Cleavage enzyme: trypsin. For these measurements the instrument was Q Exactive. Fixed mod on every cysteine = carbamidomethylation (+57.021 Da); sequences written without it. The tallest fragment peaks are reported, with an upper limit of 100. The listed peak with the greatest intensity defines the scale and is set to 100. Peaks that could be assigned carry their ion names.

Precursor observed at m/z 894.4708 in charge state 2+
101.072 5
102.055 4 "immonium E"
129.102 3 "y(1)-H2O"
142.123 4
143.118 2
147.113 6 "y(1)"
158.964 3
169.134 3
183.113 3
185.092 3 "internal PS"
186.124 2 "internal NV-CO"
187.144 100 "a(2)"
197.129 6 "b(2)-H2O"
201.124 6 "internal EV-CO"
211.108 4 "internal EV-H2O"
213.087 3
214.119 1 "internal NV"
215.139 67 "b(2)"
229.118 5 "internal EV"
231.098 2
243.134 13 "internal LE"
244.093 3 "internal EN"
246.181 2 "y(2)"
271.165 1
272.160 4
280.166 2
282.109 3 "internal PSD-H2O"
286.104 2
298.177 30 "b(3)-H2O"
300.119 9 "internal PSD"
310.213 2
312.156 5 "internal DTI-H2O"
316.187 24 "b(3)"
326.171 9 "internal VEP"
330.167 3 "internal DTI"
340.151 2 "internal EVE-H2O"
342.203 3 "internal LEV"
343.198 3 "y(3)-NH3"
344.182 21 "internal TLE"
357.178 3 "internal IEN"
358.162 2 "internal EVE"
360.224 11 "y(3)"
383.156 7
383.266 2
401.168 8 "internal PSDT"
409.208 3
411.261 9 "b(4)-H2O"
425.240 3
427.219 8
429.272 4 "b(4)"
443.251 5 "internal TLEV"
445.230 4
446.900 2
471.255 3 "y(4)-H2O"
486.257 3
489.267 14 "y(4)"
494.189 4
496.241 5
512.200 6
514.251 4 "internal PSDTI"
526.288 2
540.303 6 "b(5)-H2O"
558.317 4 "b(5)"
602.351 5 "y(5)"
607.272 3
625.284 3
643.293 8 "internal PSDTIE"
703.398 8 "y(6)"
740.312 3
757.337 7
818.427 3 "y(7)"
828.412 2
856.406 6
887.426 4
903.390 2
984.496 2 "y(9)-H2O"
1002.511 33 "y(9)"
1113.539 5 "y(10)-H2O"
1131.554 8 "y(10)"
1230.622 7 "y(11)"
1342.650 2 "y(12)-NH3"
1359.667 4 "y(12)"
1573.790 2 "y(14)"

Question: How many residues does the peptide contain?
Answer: It has 16 residues.

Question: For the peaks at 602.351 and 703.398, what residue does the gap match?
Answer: A residue mass of 101.048, that of threonine (T), matches the observed gap of 101.047.

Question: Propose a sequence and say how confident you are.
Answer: TITLEVEPSDTIENVK
Confidence: confident

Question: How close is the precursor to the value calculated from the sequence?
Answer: Theoretical m/z = 894.4673, thus error = +3.9 ppm.

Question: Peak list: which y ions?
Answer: y1, y2, y3, y4, y5, y6, y7, y9, y10, y11, y12 and y14.

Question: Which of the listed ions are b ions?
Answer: b2, b3, b4 and b5.

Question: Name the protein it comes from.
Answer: Polyubiquitin-B (UBB, Q8MKD1), residues 12 to 27; the same sequence is also encoded elsewhere (other genes: 2).